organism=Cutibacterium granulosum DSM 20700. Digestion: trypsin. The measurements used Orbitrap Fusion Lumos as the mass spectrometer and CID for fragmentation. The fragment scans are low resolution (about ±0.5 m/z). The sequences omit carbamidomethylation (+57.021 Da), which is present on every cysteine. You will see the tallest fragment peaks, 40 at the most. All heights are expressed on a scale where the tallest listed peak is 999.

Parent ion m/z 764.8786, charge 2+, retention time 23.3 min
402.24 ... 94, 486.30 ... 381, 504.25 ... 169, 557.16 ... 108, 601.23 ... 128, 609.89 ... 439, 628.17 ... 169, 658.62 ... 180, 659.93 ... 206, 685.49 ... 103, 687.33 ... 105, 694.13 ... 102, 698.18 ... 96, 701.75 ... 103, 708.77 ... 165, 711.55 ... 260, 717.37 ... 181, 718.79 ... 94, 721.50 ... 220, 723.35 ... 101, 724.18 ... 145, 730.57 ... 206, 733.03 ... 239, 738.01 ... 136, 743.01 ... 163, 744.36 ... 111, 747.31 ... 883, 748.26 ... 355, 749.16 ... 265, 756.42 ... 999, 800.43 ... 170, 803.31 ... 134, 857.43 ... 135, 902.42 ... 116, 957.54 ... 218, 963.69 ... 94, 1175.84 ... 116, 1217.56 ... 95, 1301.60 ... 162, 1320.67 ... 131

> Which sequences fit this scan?
IVVNM(ox)GVGDAAHDSK, almost certain

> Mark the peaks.
y4 = 486.30, y8 = 800.43, y6 = 628.17, y5 = 557.16, y12 = 1217.56

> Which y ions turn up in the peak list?
y4, y5, y6, y8 and y12.

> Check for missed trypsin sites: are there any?
Missed cleavages: none.

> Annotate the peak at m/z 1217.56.
The peak at m/z 1217.56 belongs to y12, i.e. the last 12 residues (NMGVGDAAHDSK), charge 1+.